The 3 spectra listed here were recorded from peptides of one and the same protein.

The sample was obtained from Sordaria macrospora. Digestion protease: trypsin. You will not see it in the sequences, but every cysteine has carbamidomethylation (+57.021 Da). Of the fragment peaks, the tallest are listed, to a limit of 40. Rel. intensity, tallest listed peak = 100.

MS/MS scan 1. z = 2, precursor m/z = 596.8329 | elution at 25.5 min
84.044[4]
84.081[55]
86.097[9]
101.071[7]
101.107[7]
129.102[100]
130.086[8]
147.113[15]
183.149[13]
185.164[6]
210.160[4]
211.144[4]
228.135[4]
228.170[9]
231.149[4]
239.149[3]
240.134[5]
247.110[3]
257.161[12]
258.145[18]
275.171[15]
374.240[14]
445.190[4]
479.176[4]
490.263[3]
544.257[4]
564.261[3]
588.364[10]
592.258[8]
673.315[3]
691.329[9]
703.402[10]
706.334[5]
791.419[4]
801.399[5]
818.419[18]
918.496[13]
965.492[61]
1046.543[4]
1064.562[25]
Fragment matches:
147.113: y1 +K
275.171: y2 +Q
374.240: y3 +V
588.364: y5 +TL
703.402: y6 +D
818.419: y7 +D
965.492: y8 +F
1064.562: y9 +V
228.170: b2 +KV
490.263: b4 +FD
706.334: b6 +DT
918.496: b8 +LV
1046.543: b9 +Q
129.102: y1-H2O
130.086: y1-NH3
257.161: y2-H2O
258.145: y2-NH3
210.160: b2-H2O
211.144: b2-NH3
801.399: b7-H2O
101.107: a1
228.135: int. VQ
445.190: int. DDTL
479.176: int. FDDT
84.044: immonium Q-NH3
84.081: immonium K-NH3
86.097: immonium L/I
101.071: immonium Q
Leading candidate: KVFDDTLVQK
Posterior probability: 0.99

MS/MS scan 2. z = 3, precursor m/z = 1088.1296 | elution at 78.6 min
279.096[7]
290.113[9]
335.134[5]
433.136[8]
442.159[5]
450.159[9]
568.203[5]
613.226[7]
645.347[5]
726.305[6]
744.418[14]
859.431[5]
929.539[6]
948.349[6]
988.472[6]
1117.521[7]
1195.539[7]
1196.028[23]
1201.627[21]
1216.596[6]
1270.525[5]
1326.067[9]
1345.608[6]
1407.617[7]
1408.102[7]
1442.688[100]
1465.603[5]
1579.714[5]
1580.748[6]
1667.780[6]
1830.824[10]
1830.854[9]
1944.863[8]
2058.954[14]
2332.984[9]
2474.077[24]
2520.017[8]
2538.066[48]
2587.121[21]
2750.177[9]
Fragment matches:
645.347: y5
744.418: y6 +V
859.431: y7 +D
988.472: y8 +E
1117.521: y9 +E
1216.596: y10 +V
1442.688: y12 +PE
1944.863: y16
2332.984: y19 +CDL
1195.539: y20 2+ +G
335.134: b3 +GNY
450.159: b4 +D
613.226: b5 +Y
726.305: b6 +L
2520.017: y21-NH3
433.136: b4-NH3
279.096: int. YD
442.159: int. YDY
Leading candidate: GNYDYLM(ox)GCDLDYSHPEVEEDVLNWGR
Posterior probability: 0.99

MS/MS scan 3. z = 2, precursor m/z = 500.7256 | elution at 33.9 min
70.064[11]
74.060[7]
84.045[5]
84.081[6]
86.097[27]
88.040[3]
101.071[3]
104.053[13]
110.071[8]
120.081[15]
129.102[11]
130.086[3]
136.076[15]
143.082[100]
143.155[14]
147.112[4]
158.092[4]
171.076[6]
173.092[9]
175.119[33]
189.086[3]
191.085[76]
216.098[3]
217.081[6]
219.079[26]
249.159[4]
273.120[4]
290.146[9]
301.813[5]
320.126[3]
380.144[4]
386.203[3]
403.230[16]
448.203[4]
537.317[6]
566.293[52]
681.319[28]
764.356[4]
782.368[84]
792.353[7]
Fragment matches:
175.119: y1 +R
290.146: y2 +D
403.230: y3 +L
566.293: y4 +Y
681.319: y5 +D
782.368: y6 +T
219.079: b2 +SM
320.126: b3 +T
158.092: y1-NH3
273.120: y2-NH3
386.203: y3-NH3
764.356: y6-H2O
448.203: y7-H2O 2+
191.085: a2
189.086: int. TD-CO
217.081: int. TD
380.144: int. TDY
74.060: immonium T
86.097: immonium L/I
88.040: immonium D
104.053: immonium M
136.076: immonium Y
Leading candidate: SMTDYLDR
Posterior probability: 0.99

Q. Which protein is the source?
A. Glycosyl hydrolase family 13 catalytic domain-containing protein (SMACR_08188, A0A8S8ZMW5).

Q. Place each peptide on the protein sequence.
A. GNYDYLMGCDLDYSHPEVEEDVLNWGR (226-252), SMTDYLDR (304-311), KVFDDTLVQK (340-349).

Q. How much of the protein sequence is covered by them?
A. Residues covered: 45; residues in the protein: 547; coverage: 8%.